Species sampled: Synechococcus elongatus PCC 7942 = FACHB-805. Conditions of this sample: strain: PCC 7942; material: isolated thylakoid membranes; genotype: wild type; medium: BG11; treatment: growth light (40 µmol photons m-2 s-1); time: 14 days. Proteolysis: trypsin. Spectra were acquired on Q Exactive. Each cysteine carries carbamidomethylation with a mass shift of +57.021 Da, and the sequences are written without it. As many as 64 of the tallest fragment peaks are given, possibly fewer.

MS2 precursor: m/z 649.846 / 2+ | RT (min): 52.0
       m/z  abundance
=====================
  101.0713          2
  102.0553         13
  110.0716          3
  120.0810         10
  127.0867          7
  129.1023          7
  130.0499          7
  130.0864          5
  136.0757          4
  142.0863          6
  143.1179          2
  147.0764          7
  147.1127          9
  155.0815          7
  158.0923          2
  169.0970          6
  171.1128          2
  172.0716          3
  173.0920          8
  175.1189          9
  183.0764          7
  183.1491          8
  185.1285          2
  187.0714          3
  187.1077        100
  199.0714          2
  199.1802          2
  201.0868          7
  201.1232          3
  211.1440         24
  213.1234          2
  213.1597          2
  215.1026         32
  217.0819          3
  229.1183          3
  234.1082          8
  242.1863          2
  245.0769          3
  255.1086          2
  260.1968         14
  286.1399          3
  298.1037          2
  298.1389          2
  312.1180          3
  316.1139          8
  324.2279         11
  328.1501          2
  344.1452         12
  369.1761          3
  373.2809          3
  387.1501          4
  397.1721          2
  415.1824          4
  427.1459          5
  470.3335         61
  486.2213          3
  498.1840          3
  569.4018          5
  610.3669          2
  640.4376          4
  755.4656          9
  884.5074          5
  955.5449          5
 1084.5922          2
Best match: DVEAEDAVPLIK [near certain, 99%]
PTMs: none
Chemical formula: C57H95N13O21
Monoisotopic mass: 1297.6765 Da
Bond coverage: 10 of 11
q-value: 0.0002
Source protein: PBS lyase HEAT-like repeat (Synpcc7942_1721, Q31MG8)
Protein's organism: Synechococcus elongatus
Measured neutral mass: 1297.677 Da
Residues the ladder does not order: D1-V2
Fragment assignments:
immonium E	102.06
y1-H2O	129.10
y1-NH3	130.09
int AV-CO	143.12
y1	147.11
int AV	171.11
int EA-CO	173.09
int EA-H2O	183.08
int PL-CO	183.15
int DA	187.07
a2	187.11
int EA	201.09
int VE-CO	201.12
int PL	211.14
b2	215.10
int ED-CO	217.08
int VE	229.12
y2-H2O	242.19
int ED	245.08
y2	260.20
int DAV	286.14
int AED-H2O	298.10
int AED	316.11
int PLI	324.23
b3	344.15
y3	373.28
int AEDA	387.15
b4-H2O	397.17
b4	415.18
y4	470.33
y5	569.40
y6	640.44
y7	755.47
y8	884.51
y9	955.54
y10	1084.59